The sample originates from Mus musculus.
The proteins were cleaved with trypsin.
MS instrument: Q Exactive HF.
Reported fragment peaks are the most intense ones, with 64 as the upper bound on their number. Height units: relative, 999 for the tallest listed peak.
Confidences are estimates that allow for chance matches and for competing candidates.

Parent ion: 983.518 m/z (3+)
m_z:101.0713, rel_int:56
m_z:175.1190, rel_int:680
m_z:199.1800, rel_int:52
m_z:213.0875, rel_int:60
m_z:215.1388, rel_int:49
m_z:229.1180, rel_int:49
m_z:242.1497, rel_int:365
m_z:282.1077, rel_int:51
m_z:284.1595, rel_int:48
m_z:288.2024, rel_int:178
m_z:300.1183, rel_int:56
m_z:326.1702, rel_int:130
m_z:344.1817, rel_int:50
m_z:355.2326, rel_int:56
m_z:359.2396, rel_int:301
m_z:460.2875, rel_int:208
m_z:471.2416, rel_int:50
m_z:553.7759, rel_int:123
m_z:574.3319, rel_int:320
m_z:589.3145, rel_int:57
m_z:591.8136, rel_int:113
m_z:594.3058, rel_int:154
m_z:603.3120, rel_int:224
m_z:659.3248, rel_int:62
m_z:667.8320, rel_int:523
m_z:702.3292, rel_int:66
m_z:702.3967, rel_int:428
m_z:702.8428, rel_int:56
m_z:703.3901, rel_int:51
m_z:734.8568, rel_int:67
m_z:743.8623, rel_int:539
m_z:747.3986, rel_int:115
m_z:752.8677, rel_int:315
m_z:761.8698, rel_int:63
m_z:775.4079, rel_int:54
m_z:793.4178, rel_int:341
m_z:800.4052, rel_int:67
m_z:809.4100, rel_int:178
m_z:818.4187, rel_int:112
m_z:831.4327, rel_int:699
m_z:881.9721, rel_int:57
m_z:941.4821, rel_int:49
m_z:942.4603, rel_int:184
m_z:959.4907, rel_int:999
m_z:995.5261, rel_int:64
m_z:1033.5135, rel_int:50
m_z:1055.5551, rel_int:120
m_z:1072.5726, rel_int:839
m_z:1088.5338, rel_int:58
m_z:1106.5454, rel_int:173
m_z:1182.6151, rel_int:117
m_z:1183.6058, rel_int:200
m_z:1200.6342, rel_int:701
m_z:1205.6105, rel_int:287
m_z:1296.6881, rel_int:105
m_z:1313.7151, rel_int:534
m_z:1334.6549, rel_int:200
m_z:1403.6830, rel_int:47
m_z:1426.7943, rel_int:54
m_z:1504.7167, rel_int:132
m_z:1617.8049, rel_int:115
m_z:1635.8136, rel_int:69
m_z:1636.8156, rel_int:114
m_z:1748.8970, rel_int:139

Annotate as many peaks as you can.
[(175.12, "y1 +R"), (288.20, "y2 +I"), (359.24, "y3 +A"), (460.29, "y4 +T"), (574.33, "y5 +N"), (702.40, "y6 +Q"), (831.43, "y7 +E"), (959.49, "y8 +Q"), (1072.57, "y9 +L"), (1200.63, "y10 +Q"), (1313.72, "y11 +L"), (1426.79, "y12 +L"), (344.18, "b3 +ETI"), (793.42, "b7"), (1106.55, "b10 +PTD"), (553.78, "b10 2+"), (1205.61, "b11 +V"), (603.31, "b11 2+"), (1334.65, "b12 +E"), (667.83, "b12 2+"), (761.87, "b14 2+ +ST"), (1635.81, "b15 +L"), (818.42, "b15 2+"), (1748.90, "b16 +L"), (995.53, "b18 2+ +QL"), (941.48, "y8-H2O"), (942.46, "y8-NH3"), (471.24, "y8-H2O 2+"), (1055.56, "y9-NH3"), (1182.62, "y10-H2O"), (1183.61, "y10-NH3"), (591.81, "y10-H2O 2+"), (1296.69, "y11-NH3"), (213.09, "b2-H2O"), (326.17, "b3-H2O"), (775.41, "b7-H2O"), (1088.53, "b10-H2O"), (594.31, "b11-H2O 2+"), (659.32, "b12-NH3 2+"), (1403.68, "b13-H2O"), (702.84, "b13-NH3 2+"), (1504.72, "b14-H2O"), (752.87, "b14-H2O 2+"), (1617.80, "b15-H2O"), (809.41, "b15-H2O 2+"), (215.14, "int. TI"), (229.12, "int. VE"), (242.15, "int. LQ"), (355.23, "int. LLQ"), (101.07, "imm. Q"), (1636.82, "b15 isotope")]

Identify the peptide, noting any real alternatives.
ETIIAHQPTDVESTLLQLQEQNTAIR [very strong, 99%]